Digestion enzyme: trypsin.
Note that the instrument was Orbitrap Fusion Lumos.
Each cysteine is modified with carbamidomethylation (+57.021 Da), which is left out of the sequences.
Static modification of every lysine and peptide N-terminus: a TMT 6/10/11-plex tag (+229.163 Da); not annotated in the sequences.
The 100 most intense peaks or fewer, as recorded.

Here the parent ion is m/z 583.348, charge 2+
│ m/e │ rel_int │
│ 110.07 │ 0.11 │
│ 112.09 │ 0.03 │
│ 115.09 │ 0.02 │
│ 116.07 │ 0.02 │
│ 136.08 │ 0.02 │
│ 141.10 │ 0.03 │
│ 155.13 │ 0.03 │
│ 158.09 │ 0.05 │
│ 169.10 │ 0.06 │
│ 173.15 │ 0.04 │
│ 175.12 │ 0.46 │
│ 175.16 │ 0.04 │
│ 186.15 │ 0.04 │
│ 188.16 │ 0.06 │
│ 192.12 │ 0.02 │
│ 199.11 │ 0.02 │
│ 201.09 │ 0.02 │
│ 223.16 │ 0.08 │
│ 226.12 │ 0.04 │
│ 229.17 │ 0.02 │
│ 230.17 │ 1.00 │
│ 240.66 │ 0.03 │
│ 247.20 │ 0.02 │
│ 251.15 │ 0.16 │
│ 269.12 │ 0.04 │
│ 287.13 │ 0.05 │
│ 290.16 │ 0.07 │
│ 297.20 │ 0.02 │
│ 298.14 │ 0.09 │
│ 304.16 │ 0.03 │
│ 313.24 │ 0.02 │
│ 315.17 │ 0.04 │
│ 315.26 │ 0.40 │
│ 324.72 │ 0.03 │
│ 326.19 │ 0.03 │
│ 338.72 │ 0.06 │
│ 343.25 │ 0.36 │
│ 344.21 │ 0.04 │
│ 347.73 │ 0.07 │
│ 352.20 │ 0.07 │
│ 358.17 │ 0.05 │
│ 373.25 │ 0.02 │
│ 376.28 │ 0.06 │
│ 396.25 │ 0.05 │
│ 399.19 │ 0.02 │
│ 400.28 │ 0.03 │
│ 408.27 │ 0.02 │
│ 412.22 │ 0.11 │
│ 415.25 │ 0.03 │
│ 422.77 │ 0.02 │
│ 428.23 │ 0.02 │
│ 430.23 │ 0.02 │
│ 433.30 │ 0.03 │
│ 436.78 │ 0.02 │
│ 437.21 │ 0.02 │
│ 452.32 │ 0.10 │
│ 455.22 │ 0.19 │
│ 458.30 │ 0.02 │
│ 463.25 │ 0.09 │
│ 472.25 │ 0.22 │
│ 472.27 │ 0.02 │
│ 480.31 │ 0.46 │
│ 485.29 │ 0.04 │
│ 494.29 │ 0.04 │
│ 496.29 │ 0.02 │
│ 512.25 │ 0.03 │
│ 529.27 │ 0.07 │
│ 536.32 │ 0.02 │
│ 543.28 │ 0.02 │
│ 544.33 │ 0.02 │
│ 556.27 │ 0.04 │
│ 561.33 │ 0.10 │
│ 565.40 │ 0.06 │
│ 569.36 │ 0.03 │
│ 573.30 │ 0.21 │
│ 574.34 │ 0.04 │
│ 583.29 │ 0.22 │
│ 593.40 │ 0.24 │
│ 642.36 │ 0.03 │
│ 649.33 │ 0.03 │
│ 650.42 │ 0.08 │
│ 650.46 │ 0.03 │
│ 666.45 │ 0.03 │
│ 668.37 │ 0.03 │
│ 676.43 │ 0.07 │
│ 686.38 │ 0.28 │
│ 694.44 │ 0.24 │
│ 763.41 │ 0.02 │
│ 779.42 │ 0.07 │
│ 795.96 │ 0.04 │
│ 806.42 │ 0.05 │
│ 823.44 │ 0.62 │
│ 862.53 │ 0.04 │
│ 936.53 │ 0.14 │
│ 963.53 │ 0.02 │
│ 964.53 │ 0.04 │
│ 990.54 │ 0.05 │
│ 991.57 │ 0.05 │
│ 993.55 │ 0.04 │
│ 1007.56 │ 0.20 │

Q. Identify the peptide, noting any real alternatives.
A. IHLTPAER
Match confidence: 99%
Could also be: none

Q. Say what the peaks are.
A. 110.07: H immonium, 112.09: R-NH3 immonium, 141.10: PA-CO internal, 158.09: y1-NH3, 169.10: PA internal, 175.12: y1, 199.11: TP internal, 201.09: AE internal, 223.16: HL-CO internal, 230.17: cleaved tag, 251.15: HL internal, 287.13: y2-NH3, 298.14: PAE internal, 304.16: y2, 315.26: a1, 338.72: b4-H2O²⁺, 343.25: b1, 347.73: b4²⁺, 352.20: HLT internal, 358.17: y3-NH3, 396.25: b5²⁺, 399.19: TPAE internal, 412.22: y7²⁺, 422.77: b6-H2O²⁺, 452.32: a2, 455.22: y4-NH3, 472.25: y4, 480.31: b2, 496.29: b7²⁺, 556.27: y5-NH3, 565.40: a3, 573.30: y5, 574.34: precursor-H2O²⁺, 593.40: b3, 666.45: a4, 668.37: y6-H2O, 676.43: b4-H2O, 686.38: y6, 694.44: b4, 806.42: y7-NH3, 823.44: y7, 862.53: b6, 991.57: b7

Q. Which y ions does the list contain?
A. y1, y2, y4, y5, y6 and y7.

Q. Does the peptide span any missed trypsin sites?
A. Missed cleavages: none.

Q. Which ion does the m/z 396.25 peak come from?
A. m/z: 396.25 | Ion: b5²⁺ | Description: the first 5 residues (IHLTP), charge 2+